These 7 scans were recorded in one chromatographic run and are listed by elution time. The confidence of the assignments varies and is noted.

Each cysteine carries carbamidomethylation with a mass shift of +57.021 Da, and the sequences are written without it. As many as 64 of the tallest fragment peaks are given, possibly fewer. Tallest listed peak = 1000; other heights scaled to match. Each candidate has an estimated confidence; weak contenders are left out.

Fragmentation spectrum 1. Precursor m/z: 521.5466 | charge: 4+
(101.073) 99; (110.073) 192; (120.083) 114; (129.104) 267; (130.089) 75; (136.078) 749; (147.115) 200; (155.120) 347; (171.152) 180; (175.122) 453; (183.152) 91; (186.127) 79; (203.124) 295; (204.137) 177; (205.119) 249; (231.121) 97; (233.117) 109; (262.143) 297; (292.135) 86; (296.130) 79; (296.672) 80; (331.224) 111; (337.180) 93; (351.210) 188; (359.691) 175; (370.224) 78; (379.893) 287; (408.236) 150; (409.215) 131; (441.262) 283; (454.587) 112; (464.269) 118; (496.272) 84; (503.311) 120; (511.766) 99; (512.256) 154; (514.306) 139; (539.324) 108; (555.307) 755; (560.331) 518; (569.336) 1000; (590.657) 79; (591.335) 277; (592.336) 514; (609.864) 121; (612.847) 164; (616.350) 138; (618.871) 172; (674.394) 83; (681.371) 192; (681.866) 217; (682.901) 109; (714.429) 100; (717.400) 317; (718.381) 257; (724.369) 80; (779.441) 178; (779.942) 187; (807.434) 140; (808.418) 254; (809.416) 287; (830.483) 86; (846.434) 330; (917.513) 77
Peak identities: y9++ = 569.34; b6+ = 555.31; Imm-Y = 136.08; y9-H2O++ = 560.33; y1+ = 175.12; b8+ = 846.43; y9+++ = 379.89; b5+ = 441.26; b7++ = 359.69; y10++ = 618.87; y10-H2O++ = 609.86; y7++ = 464.27; b2-NH3++ = 120.08; y2+ = 331.22; y11++ = 682.90; Imm-Q = 101.07; y11-NH3++ = 674.39; y15+++ = 590.66; b4+ = 370.22
Candidate peptides:
1) RVGGANYQVPIEVRPDRR via the M+1 peak 99%
Calculated mass: 2081.1243 Da
Explained intensity: 42%
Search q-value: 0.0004

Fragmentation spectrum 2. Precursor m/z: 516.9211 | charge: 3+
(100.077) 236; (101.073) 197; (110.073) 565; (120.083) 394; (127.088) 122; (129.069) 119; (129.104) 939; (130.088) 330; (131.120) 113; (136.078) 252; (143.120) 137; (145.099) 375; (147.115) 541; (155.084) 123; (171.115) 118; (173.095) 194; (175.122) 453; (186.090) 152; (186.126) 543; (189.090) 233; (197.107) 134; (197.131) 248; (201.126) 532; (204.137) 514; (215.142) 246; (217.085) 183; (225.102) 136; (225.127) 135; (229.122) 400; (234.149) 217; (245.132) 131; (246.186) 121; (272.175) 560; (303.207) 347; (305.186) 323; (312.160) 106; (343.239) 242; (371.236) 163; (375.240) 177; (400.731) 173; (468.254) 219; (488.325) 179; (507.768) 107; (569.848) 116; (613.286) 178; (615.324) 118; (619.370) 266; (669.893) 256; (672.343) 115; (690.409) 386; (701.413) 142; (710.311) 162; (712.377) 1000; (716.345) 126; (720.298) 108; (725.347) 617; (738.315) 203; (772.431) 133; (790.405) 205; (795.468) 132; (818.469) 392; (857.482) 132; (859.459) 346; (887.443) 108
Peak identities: y6+ = 712.38; y1-H2O+ = 129.10; y13++ = 725.35; Imm-H = 110.07; y2-H2O+ = 186.13; y1+ = 147.12; a2+ = 201.13; y2+ = 204.14; b2+ = 229.12; Imm-F = 120.08; y1-NH3+ = 130.09; y3+ = 305.19; Imm-Y = 136.08; y4+ = 468.25; b6+ = 613.29; y13-H2O++ = 716.35; y5+ = 615.32
Candidate peptides:
1) VEISSD(-18.01)SHPFYTGK 25%
2) VEISS(-18.01)DSHPFYTGK 20%
3) VEIS(-18.01)SDSHPFYTGK 20%
4) VEISSDS(-18.01)HPFYTGK 20%
The peaks do not settle the modification site.

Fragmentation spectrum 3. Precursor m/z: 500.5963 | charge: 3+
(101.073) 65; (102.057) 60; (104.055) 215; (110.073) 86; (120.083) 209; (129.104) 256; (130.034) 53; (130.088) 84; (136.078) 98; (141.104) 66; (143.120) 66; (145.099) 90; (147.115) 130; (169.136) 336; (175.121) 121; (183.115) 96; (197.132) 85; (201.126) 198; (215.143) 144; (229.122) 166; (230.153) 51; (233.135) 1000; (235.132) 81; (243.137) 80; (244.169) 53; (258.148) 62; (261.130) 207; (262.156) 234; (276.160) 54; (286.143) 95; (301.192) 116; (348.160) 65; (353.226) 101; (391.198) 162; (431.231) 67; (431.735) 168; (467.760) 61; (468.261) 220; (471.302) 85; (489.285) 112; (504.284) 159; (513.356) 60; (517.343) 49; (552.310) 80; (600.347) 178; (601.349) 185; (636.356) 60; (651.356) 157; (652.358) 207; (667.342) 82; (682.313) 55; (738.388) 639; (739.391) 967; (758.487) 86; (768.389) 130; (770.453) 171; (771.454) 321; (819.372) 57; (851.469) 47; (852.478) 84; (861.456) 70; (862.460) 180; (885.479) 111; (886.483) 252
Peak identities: y1-H2O+ = 129.10; Imm-M = 104.06; y1+ = 147.12; y6+ = 768.39; Imm-Y = 136.08; y1-NH3+ = 130.09; y5+ = 667.34; y4+ = 552.31; Imm-Q = 101.07; y2-H2O+ = 258.15; Imm-E = 102.06; y2+ = 276.16
Candidate peptides:
1) MTKQELTDYLEK via the M+1 peak 90%
Calculated mass: 1497.7385 Da
Explained intensity: 13%
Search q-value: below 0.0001

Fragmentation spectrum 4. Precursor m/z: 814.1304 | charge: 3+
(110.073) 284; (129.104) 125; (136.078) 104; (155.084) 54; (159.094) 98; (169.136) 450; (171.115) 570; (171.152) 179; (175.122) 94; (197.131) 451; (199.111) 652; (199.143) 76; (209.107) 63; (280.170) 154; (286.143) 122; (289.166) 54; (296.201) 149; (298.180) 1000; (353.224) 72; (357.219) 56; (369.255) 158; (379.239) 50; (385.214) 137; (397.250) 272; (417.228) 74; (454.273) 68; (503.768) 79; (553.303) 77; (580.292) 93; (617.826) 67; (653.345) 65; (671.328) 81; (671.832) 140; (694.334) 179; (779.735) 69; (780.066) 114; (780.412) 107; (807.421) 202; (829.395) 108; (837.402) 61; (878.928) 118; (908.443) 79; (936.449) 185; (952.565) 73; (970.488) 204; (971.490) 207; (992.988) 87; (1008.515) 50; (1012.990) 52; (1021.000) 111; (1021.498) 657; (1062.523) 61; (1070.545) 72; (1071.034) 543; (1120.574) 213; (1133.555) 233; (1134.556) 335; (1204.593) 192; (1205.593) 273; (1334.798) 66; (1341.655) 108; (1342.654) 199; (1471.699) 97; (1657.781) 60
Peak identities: Imm-H = 110.07; y1-H2O+ = 129.10; Imm-Y = 136.08; b9++ = 503.77; b10++ = 553.30; y8+ = 952.57; b3-NH3+ = 353.22; y12+ = 1334.80
Candidate peptides:
1) KQIAAMHPEVPLATPALLFYTK via the M+1 peak 45%

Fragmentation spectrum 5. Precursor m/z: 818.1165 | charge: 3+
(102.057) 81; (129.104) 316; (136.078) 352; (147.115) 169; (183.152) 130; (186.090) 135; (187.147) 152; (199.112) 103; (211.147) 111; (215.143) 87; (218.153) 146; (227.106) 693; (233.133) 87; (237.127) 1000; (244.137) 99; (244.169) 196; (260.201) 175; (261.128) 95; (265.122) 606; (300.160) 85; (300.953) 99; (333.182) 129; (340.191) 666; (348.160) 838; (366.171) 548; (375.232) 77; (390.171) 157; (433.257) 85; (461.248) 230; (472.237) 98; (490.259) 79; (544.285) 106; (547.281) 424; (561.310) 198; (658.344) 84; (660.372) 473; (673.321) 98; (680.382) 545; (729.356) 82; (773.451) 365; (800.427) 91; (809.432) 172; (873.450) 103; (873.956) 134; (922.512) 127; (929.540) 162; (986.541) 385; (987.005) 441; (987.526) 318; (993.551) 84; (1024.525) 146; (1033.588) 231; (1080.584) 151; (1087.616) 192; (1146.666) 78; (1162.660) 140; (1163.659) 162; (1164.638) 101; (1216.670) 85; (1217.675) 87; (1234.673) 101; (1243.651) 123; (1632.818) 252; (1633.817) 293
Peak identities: b2-NH3+ = 227.11; internal PLE = 340.19; y5+ = 547.28; y7+ = 773.45; Imm-Y = 136.08; y1-H2O+ = 129.10; b5+ = 561.31; y11+ = 1087.62; y2+ = 260.20; y1+ = 147.12; y9+ = 929.54; b9+ = 1024.53; b5-NH3+ = 544.29; b11+ = 1234.67; y12+ 13C = 1217.68; y12+ = 1216.67; Imm-E = 102.06; y4+ = 490.26; y3+ = 375.23
Candidate peptides:
1) KDFGIVYNSPLETGGVLIGDDIK via the M+2 peak 99%
Calculated mass: 2449.2741 Da
Explained intensity: 31%
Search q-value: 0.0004

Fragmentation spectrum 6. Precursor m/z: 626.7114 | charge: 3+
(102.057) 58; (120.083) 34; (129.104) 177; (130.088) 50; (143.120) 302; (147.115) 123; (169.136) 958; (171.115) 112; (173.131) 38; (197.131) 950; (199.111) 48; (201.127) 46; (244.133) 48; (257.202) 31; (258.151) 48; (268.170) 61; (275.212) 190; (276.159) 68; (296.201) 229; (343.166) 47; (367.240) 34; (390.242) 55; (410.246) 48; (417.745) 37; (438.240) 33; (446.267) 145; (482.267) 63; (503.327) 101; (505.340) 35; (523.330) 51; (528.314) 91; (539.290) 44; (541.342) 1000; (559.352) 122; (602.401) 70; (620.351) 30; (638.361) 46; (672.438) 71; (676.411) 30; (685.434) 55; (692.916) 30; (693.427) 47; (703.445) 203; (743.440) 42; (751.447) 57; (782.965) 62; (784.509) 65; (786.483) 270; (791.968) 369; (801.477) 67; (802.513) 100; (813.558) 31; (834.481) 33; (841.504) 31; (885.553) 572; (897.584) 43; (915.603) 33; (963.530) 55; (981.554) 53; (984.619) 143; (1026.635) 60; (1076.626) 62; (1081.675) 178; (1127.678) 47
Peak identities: a2+ = 169.14; b2+ = 197.13; y15++ = 791.97; b3+ = 296.20; y6+ = 703.45; y2+ = 275.21; y1-H2O+ = 129.10; y1+ = 147.12; internal PT-CO = 171.12; y4+ = 503.33; y7+ = 802.51; y15+++ = 528.31; y5+ = 602.40; y7-H2O+ = 784.51; y15-H2O++ = 782.97; y9-H2O+ = 1026.64; Imm-E = 102.06; b8+ = 751.45; y3+ = 390.24; b10+ = 963.53; y6-H2O+ = 685.43; y1-NH3+ = 130.09; internal PT = 199.11; internal GSL = 258.15; internal DK = 244.13; internal PTGS = 343.17; y10+ = 1127.68; internal SL = 201.13; b7+ = 638.36; internal PVPTGS = 539.29; y8-H2O+ = 897.58; y14++ = 743.44; internal SL-CO = 173.13; y8+ = 915.60; b9+ = 834.48; y16++ = 841.50; y2-H2O+ = 257.20; y13++ = 692.92; b7-H2O+ = 620.35
Candidate peptides:
1) VPVPTGSLT(-18.01)ELVTVLDKK 50%
2) VPVPTGSLTE(-18.01)LVTVLDKK 40%
The peaks do not settle the modification site.

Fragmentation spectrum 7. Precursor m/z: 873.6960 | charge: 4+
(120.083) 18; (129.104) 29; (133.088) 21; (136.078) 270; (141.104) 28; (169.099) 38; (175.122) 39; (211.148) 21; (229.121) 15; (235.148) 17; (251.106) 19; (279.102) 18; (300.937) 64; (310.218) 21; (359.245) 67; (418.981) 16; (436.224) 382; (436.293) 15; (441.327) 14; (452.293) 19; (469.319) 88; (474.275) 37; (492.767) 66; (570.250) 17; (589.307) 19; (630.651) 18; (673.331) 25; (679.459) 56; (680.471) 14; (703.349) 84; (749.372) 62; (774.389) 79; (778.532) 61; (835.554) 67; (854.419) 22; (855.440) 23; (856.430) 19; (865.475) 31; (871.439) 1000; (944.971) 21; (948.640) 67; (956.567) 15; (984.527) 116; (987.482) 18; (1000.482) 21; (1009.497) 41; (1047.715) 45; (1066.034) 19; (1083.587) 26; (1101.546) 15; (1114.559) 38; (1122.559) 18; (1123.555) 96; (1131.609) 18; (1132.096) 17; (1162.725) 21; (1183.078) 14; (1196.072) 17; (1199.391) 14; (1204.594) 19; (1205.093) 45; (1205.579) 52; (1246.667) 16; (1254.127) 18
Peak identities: y8+ = 871.44; y8++ = 436.22; Imm-Y = 136.08; y9+ = 984.53; b20++ = 1123.56; b4+ = 469.32; y6+ = 703.35; y7+ = 774.39; b8+ = 835.55; b9+ = 948.64; y3+ = 359.25; y9++ = 492.77; b7+ = 778.53; b6+ = 679.46; b21++ = 1205.09; b10+ = 1047.72; b18++ = 1009.50; y1+ = 175.12; internal PA = 169.10; b20-H2O++ = 1114.56; y4+ = 474.28; internal PA-CO = 141.10; y10+ = 1083.59; y8-NH3+ = 854.42; internal PIV = 310.22; internal IP = 211.15; b18-H2O++ = 1000.48; b17++ = 944.97; b11+ = 1162.73; b19++ = 1066.03; b4-NH3+ = 452.29; y5+ = 589.31; internal DY-CO = 251.11; internal DY = 279.10; internal PDEID = 570.25; b21-H2O++ = 1196.07; y11+ = 1246.67; internal ID = 229.12; a4+ = 441.33
Candidate peptides:
1) KLNIPIVGIVDTNCDPDEIDYVIPANDDAIR plus an aluminium ion in place of three protons (+23.958 Da), site not determined 90%

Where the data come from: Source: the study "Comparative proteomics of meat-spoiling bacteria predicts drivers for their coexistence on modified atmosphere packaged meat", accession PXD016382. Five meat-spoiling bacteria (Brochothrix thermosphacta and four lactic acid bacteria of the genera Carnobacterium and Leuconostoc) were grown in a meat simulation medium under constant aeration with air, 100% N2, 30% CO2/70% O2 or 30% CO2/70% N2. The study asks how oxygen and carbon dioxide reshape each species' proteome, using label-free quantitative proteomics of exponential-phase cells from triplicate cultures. The sample: material: bacterial cells; medium: meat simulation medium; time: exponential growth phase. Protease for the digest: trypsin. Instrument: Q Exactive HF-X, HCD.